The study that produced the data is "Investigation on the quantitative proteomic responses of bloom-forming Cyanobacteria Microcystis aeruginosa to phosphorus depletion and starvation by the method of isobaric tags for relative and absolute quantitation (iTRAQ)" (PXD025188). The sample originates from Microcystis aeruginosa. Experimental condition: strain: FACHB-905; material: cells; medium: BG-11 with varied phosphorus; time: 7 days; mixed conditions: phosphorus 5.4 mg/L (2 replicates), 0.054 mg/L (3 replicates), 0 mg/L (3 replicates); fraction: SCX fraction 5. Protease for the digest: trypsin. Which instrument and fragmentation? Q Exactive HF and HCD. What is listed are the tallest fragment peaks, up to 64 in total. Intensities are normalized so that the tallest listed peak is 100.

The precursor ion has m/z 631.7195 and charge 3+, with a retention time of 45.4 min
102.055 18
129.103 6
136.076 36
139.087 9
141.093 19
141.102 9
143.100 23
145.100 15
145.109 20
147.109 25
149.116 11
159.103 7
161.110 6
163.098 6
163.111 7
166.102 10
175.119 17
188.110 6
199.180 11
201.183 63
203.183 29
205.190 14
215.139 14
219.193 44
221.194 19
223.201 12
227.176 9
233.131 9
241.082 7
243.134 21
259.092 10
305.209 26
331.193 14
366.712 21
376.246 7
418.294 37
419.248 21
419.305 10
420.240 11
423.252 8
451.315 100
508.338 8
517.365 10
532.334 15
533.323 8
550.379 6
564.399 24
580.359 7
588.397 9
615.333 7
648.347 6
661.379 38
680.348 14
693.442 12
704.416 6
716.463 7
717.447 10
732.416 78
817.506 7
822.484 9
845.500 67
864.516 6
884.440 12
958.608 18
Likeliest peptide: (itraq8)-NLEAIILEEIK(itraq8) [0.99]
Molecular formula: C72[13C]14H149N19[15N]2O25
Calculated mass: 1892.1444 Da
Error: -4.1 ppm
Intensity explained: 37%
Cleavages seen: 9 of 10
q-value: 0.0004
Species: Microcystis aeruginosa
Neutral mass: 1892.137 Da
Residues whose order the peaks leave open: none
Fragment ions:
y1 451.32
b4 732.42
b5 845.50
b3 661.38
whole tag 305.21
y2 564.40
b1 419.25
E immonium 102.06
b2 532.33
y3 693.44
y4 822.48
a5 817.51
a4 704.42